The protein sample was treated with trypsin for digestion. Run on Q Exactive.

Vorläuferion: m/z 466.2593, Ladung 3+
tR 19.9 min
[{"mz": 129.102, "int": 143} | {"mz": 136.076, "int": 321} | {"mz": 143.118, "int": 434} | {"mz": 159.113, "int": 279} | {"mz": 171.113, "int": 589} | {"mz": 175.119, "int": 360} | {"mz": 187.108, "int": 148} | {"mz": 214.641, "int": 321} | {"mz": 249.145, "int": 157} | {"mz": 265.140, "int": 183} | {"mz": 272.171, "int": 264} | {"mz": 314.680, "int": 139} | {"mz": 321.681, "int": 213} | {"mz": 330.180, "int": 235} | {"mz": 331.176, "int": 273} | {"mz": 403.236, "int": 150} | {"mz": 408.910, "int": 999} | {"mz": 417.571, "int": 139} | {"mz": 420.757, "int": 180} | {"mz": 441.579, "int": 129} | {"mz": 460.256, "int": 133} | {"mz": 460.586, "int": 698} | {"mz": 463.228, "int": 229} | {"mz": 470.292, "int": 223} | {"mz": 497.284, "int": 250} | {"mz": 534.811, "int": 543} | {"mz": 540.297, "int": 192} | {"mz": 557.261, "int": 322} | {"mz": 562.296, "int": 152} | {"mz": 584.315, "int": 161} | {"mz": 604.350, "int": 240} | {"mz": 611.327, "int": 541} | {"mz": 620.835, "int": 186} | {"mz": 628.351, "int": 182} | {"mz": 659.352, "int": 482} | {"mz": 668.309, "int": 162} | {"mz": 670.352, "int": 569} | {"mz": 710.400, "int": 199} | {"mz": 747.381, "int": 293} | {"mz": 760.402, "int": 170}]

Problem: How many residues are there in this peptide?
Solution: 12 residues long.

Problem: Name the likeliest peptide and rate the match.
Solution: GDREVLVAERPR
Conf.: 0.99
Not ruled out: none

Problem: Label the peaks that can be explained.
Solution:
- int. VA-CO, 143.118
- int. VA, 171.113
- y1, 175.119
- y3++, 214.641
- y2, 272.171
- y5++, 314.680
- y10+++, 408.910
- y7++, 420.757
- precursor-H2O+++, 460.256
- precursor-NH3+++, 460.586
- y8++, 470.292
- y9++, 534.811
- y4-NH3, 540.297
- b5, 557.261
- y10-NH3++, 604.350
- y5-NH3, 611.327
- y5, 628.351
- b6, 670.352
- y6-NH3, 710.400